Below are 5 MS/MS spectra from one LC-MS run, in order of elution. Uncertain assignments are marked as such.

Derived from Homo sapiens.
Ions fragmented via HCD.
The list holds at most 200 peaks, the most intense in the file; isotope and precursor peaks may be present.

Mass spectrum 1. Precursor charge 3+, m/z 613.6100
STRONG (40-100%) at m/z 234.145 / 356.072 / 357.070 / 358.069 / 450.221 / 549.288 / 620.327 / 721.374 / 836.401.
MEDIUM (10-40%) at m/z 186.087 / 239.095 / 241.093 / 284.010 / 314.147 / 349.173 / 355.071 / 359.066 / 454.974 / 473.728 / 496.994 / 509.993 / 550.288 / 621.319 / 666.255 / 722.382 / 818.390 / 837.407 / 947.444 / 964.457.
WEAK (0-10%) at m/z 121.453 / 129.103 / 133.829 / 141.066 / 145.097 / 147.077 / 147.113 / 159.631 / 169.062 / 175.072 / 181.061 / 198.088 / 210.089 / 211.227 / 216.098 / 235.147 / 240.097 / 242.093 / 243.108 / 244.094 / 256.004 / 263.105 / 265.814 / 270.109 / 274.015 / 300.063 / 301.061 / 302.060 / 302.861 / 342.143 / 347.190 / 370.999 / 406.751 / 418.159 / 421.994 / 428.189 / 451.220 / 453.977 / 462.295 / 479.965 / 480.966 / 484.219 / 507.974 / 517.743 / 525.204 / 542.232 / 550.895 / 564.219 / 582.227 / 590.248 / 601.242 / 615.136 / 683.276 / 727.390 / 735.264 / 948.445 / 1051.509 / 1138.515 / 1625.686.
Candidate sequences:
#1 ANQNNGTSSQDTAVTDSK at M+1 (prob. 80%)
#2 ANQNN(deam)GTSSQDTAVTDSK (prob. 5%)
The extra dalton could be deamidation or an isotope peak.
Organism: Homo sapiens; Measured neutral mass: 1837.808 Da (M+1 peak)
Labelled peaks for the leading candidate: y1-H2O (129.103), int. SS-CO (147.077), y1 (147.113), b2-NH3 (169.062), int. SS (175.072), b2 (186.087), int. SQ-H2O (198.088), int. SQ (216.098), y2 (234.145), y2 13C (235.147), int. NQ (243.108), int. QD (244.094), b3 (314.147), y3 (349.173), int. SSQD (418.159), b4 (428.189), y4 (450.221), y4 13C (451.220), y9-H2O^2 (473.728), b5-NH3 (525.204), b5 (542.232), y5 (549.288), y5 13C (550.288), b6-NH3 (582.227), y6 (620.327), b7-NH3 (683.276), y7 (721.374), y7 13C (722.382), y8-H2O (818.390), y8 (836.401), y8 13C (837.407), y9 (964.457), y11 (1138.515)

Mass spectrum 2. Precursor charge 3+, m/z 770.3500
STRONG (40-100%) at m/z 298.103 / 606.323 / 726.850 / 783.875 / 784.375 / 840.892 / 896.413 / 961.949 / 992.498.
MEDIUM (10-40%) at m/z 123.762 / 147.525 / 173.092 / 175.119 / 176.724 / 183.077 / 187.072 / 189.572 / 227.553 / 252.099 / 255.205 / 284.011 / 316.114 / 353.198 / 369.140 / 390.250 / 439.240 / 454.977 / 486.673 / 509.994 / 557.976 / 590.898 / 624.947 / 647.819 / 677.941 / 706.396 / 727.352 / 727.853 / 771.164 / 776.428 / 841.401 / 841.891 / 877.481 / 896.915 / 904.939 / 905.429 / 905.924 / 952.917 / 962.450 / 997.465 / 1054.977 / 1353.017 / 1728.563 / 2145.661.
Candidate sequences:
#1 EADANQNNGTSSQDTAVTDSKR (prob. 99%)
Modifications: none; Chemical formula: C88H145N31O42; Intensity explained: 70%; Cleavages seen: 15 of 21; Organism: Homo sapiens; Measured neutral mass: 2308.028 Da; Order not shown by the fragments: E1-A2, G9-T10, S11-Q13, T18-D19, S20-K21
Labelled peaks: a2 (173.092), y1 (175.119), b2-H2O (183.077), int. AD (187.072), b3-H2O (298.103), b3 (316.114), y6^2 (353.198), b4-H2O (369.140), y3 (390.250), y8^2 (439.240), y5 (606.323), y12^2 (647.819), y14^2 (726.850), y14^2 13C (727.352), y14^2 13C2 (727.853), y7 (776.428), y15^2 (783.875), y15^2 13C (784.375), y16^2 (840.892), y16^2 13C (841.401), y8 (877.481), y17-NH3^2 (896.413), y17-NH3^2 13C (896.915), y17^2 (904.939), y18^2 (961.949), y18^2 13C (962.450), y9 (992.498), y19^2 (997.465), y20^2 (1054.977)

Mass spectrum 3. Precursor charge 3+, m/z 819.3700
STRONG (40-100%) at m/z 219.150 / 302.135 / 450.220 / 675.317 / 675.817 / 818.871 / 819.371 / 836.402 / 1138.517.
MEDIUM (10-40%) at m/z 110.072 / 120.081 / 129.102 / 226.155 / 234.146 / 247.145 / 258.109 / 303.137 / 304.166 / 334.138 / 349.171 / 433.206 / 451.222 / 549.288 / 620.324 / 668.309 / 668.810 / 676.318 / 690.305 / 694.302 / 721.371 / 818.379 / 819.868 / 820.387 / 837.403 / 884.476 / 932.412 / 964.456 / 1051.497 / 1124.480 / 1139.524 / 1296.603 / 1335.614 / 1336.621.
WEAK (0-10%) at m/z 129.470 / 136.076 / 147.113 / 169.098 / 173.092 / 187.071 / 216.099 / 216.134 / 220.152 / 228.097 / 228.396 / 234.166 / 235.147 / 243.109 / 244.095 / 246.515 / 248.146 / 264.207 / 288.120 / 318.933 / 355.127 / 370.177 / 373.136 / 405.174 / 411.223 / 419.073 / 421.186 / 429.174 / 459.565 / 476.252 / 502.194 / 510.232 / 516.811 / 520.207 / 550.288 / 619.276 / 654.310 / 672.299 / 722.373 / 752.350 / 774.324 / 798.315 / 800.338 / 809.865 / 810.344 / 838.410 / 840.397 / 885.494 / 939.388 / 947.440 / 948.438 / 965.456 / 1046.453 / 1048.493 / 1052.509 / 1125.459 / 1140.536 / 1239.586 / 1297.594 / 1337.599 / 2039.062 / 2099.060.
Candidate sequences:
#1 VFGEADANQNNGTSSQDTAVTDSK (prob. 99%)
Modifications: none; Chemical formula: C98H154N30O44; Intensity explained: 59%; Cleavages seen: 20 of 23; Organism: Homo sapiens; Measured neutral mass: 2455.088 Da; Order not shown by the fragments: V1-F2, A5-D6, N8-Q9
Labelled peaks: Imm-F (120.081), y1-H2O (129.102), y1 (147.113), int. TA (173.092), int. GE (187.071), int. SQ (216.099), y2-H2O (216.134), a2 (219.150), a2 13C (220.152), y2 (234.146), y2 13C (235.147), int. NQ (243.109), int. QD (244.095), b2 (247.145), b2 13C (248.146), int. GEA (258.109), int. DTA (288.120), b3 (304.166), int. FGE (334.138), y3 (349.171), int. GEAD (373.136), int. FGEA (405.174), int. DANQ (429.174), b4 (433.206), y4 (450.220), y4 13C (451.222), y5 (549.288), y5 13C (550.288), b6 (619.276), y6 (620.324), b7-H2O (672.299), b7 (690.305), y7 (721.371), y7 13C (722.373), parent^3 (819.371), y8 (836.402), y8 13C (837.403), y8 13C2 (838.410), b9 (932.412), y9-NH3 (947.440), y9-NH3 13C (948.438), y9 (964.456), y9 13C (965.456), b10 (1046.453), y10 (1051.497), y10 13C (1052.509), y11 (1138.517), y11 13C (1139.524), y11 13C2 (1140.536), y12 (1239.586), y13 (1296.603)

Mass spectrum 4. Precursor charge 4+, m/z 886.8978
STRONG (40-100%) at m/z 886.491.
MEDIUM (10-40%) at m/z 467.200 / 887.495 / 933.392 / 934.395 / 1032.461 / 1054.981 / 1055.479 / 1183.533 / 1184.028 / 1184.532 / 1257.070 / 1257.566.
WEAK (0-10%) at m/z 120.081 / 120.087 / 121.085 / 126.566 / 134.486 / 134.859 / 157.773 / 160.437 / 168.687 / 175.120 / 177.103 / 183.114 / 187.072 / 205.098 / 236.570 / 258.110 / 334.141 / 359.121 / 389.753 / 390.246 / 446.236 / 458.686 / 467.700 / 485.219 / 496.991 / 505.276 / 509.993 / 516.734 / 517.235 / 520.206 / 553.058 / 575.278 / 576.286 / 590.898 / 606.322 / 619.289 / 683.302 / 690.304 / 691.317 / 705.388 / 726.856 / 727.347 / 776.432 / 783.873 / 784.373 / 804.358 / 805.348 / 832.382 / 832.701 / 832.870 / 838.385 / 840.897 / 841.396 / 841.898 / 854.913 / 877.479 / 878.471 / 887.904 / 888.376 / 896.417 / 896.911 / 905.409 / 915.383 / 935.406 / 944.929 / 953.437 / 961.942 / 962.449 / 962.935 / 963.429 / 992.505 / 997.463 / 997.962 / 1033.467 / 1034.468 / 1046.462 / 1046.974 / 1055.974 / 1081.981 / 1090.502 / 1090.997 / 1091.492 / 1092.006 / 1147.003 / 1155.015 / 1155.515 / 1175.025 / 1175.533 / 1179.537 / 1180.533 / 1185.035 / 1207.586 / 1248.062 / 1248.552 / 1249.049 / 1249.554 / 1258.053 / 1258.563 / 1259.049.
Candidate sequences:
#1 RTTSEDNEVFGEADANQNNGTSSQDTAVTDSKR (prob. 99%)
Modifications: none; Chemical formula: C139H222N46O63; Intensity explained: 67%; Cleavages seen: 24 of 32; Organism: Homo sapiens; Measured neutral mass: 3543.562 Da; Order not shown by the fragments: R1-S4, N16-Q17, G20-S22, S23-Q24, S31-K32
Labelled peaks: Imm-F (120.081), Imm-F 13C (121.085), y1 (175.120), int. FG-CO (177.103), int. GE (187.072), int. FG (205.098), int. GEA (258.110), int. FGE (334.141), int. EDN (359.121), y3 (390.246), b4 (446.236), b8-NH3^2 (458.686), b8^2 (467.200), b8^2 13C (467.700), y4 (505.276), b9^2 (516.734), b9^2 13C (517.235), b5 (575.278), b5 13C (576.286), y5 (606.322), b12^2 (683.302), b6 (690.304), y6 (705.388), y14^2 (726.856), y21^3 (727.347), y7 (776.432), y15^2 (783.873), y15^2 13C (784.373), b7 (804.358), y16-NH3^2 (832.382), y24^3 (838.385), y16^2 (840.897), y16^2 13C (841.396), y16^2 13C2 (841.898), y8 (877.479), y17-NH3^2 (896.417), y17-NH3^2 13C (896.911), b8-H2O (915.383), b8 (933.392), b8 13C (934.395), b8 13C2 (935.406), y18-NH3^2 (953.437), y18^2 (961.942), y18^2 13C (962.449), y9 (992.505), y19^2 (997.463), y19^2 13C (997.962), b9 (1032.461), b9 13C (1033.467), b9 13C2 (1034.468), y20-NH3^2 (1046.462), y20^2 (1054.981), y20^2 13C (1055.479), y20^2 13C2 (1055.974), y21-NH3^2 (1081.981), y21^2 (1090.502), y21^2 13C (1090.997), y21^2 13C2 (1091.492), y22^2 (1155.015), y22^2 13C (1155.515), y23-NH3^2 (1175.025), y23-NH3^2 13C (1175.533), b10 (1179.537), b10 13C (1180.533), y23^2 (1183.533), y23^2 13C (1184.028), y23^2 13C2 (1184.532), y23^2 13C3 (1185.035), y11 (1207.586), y24-H2O^2 (1248.062), y24-NH3^2 (1248.552), y24-NH3^2 13C (1249.049), y24-NH3^2 13C2 (1249.554), y24^2 (1257.070), y24^2 13C (1257.566)

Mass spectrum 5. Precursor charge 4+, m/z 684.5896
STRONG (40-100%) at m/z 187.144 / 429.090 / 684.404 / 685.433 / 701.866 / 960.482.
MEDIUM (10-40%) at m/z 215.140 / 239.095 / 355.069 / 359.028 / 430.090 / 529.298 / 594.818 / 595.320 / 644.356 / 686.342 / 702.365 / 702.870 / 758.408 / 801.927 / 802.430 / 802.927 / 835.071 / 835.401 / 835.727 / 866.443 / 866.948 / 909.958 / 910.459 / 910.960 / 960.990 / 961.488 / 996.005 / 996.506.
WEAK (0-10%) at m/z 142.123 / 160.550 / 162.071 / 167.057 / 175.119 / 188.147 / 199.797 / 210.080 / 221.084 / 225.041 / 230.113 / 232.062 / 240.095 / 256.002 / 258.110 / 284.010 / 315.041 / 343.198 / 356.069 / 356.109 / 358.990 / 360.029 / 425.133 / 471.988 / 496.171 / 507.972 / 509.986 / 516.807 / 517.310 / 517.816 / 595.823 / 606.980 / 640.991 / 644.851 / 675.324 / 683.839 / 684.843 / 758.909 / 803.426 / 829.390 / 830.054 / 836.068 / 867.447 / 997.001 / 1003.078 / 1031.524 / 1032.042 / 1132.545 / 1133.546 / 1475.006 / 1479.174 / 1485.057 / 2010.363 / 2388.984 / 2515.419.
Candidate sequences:
#1 TIQEDSAATSESLDVMASQKRPSQR (prob. 99%)
Modifications: none; Chemical formula: C110H187N35O44S; Intensity explained: 55%; Cleavages seen: 15 of 24; Organism: Homo sapiens; Measured neutral mass: 2734.329 Da; Order not shown by the fragments: T1-I2, D5-S6, A17-Q24
Labelled peaks: y1 (175.119), a2 (187.144), a2 13C (188.147), b2 (215.140), int. SAA (230.113), int. QE (258.110), b3 (343.198), y9^2 (529.298), y10^2 (594.818), y10^2 13C (595.320), y10^2 13C2 (595.823), y16^3 (606.980), y11^2 (644.356), y12^2 (701.866), y12^2 13C (702.365), y12^2 13C2 (702.870), y13^2 (758.408), y13^2 13C (758.909), y14^2 (801.927), y14^2 13C (802.430), y14^2 13C2 (802.927), y14^2 13C3 (803.426), y15^2 (866.443), y15^2 13C (866.948), y15^2 13C2 (867.447), y16^2 (909.958), y16^2 13C (910.459), y16^2 13C2 (910.960), y17^2 (960.482), y17^2 13C (960.990), y17^2 13C2 (961.488), y18^2 (996.005), y18^2 13C (996.506), y18^2 13C2 (997.001), y19^2 (1031.524), y21^2 (1132.545)